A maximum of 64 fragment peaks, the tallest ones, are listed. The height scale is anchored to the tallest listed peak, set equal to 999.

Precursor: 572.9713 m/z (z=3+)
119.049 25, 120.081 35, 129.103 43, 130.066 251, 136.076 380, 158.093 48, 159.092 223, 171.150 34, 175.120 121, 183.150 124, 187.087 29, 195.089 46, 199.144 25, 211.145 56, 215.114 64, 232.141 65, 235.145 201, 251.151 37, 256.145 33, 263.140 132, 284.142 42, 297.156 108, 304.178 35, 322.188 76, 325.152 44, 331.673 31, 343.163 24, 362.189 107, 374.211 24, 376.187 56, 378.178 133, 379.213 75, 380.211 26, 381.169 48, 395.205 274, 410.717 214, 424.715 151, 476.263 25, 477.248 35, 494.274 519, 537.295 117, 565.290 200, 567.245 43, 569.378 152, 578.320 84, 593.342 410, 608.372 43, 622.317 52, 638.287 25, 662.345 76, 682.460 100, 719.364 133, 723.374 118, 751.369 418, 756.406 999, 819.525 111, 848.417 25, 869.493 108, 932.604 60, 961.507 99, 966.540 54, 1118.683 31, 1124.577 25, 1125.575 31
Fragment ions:
175.12: y1
232.14: y2
395.21: y3
494.27: y4
593.34: y5
756.41: y6
869.49: y7
966.54: y8
322.19: b3
379.21: b4
565.29: b5
751.37: b6
376.19: b6 2+
848.42: b7
424.72: b7 2+
961.51: b8
1124.58: b9
158.09: y1-NH3
215.11: y2-NH3
378.18: y3-NH3
476.26: y4-H2O
477.25: y4-NH3
304.18: b3-H2O
537.30: a5
723.37: a6
171.15: internal VV-CO
183.15: internal PI-CO
195.09: internal HG
199.14: internal VV
211.15: internal PI
235.15: internal YV-CO
251.15: internal IH
256.15: internal WP-CO
263.14: internal YV
284.14: internal WP
374.21: internal PIY
381.17: internal HGW
567.25: internal HGWW
136.08: imm(Y)
159.09: imm(W)
1125.58: b9 isotope
Candidate: AIHGWWPIYVVYGR
Confidence in the match: 99%
Modifications: none
Molecular formula: C86H117N21O17
Precursor mass error: -0.9 ppm
Bonds covered: 11 of 13
Protein: Methyltransferase domain-containing protein (FUG_LOCUS220840, A0A2H3GWH4)
Taxon: Gibberella zeae
Precursor neutral mass: 1715.892 Da
Order not shown by the fragments: A1-H3

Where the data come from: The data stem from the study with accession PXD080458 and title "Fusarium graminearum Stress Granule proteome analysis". The sample originates from Fusarium graminearum. The study characterises heat shock-induced stress granule-like structures in the wheat pathogen Fusarium graminearum, using purification followed by RNA-seq and proteomics. Proteins in the stress granule-enriched fraction were compared with whole-cell lysate under heat shock to find putative stress granule components, such as the mRNA export factor FgYra1. Conditions of this sample: extract: stress granule-enriched fraction. The proteins underwent trypsin digestion. For these measurements the instrument was Q Exactive.